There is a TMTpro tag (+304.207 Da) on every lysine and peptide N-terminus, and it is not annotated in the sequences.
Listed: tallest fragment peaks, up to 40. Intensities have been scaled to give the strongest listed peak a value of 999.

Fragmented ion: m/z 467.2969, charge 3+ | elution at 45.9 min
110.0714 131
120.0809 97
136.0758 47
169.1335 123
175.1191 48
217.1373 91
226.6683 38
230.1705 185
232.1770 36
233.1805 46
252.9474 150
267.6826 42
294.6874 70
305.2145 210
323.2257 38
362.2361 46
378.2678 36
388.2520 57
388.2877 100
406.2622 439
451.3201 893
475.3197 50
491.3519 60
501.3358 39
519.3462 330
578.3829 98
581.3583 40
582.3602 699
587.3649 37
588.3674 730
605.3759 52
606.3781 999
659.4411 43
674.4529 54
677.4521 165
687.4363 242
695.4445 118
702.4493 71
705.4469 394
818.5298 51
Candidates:
1) TISVIMK 0.99
Mods: only the fixed ones
Molecular formula: C51[13C]14H116N10[15N]4O16S
Bond coverage: 6 of 6
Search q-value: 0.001
Source protein: Sulfide:quinone oxidoreductase, mitochondrial (SQOR, Q9Y6N5)
Ions assigned: 451.32 is y1 | 582.36 is y2 | 695.44 is y3 | 406.26 is b1 | 519.35 is b2 | 606.38 is b3 | 705.45 is b4 | 818.53 is b5 | 501.34 is b2-H2O | 588.37 is b3-H2O | 687.44 is b4-H2O | 378.27 is a1 | 491.35 is a2 | 578.38 is a3 | 677.45 is a4 | 305.21 is tag ion

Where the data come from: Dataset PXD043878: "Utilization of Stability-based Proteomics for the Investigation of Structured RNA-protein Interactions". The sample was obtained from Homo sapiens. Conditions of this sample: strain: LNCaP; material: nuclear lysate. The enzyme used for digestion was trypsin. Fragmentation: HCD; instrument: Orbitrap Exploris 480.